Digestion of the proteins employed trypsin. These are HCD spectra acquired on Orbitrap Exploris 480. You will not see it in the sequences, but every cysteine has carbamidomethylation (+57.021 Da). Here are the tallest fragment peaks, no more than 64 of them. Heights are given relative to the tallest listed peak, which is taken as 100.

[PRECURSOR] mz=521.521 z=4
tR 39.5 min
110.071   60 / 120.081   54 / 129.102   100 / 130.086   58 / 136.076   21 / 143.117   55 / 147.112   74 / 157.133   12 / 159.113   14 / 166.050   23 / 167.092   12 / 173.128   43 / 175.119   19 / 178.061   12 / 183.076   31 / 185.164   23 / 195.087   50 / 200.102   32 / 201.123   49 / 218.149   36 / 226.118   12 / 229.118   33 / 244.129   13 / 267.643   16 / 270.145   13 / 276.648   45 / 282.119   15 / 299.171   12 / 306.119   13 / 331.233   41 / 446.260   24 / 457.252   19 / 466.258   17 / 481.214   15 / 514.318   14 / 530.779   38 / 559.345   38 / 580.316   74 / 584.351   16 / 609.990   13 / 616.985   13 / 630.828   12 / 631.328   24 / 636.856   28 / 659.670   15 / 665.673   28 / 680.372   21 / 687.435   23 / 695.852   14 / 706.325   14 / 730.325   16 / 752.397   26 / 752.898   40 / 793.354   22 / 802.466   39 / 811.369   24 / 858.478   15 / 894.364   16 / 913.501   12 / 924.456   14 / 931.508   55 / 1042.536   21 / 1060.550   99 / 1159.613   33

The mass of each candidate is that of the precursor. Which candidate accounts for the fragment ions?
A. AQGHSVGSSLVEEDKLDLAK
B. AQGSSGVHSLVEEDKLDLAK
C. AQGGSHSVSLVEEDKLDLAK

Answer: A
In terms of matched b and y ions, the counts are 20 for A, 18 for B and 18 for C.

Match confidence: secure, 99%
Annotated peaks:
147.11  y1
218.15  y2
331.23  y3
446.26  y4
559.35  y5
687.44  y6
802.47  y7
931.51  y8
466.26  y8^2+
1060.55  y9
530.78  y9^2+
1159.61  y10
580.32  y10^2+
636.86  y11^2+
680.37  y12^2+
752.40  y14^2+
200.10  b2
481.21  b5
811.37  b9
924.46  b10
129.10  y1-H2O
130.09  y1-NH3
201.12  y2-NH3
913.50  y8-H2O
457.25  y8-H2O^2+
1042.54  y9-H2O
183.08  b2-NH3
706.33  b8-H2O
793.35  b9-H2O
167.09  internal GH-CO
195.09  internal GH
229.12  internal VE
244.13  internal DK
282.12  internal GHS
110.07  Imm-H
752.90  y14^2+ iso1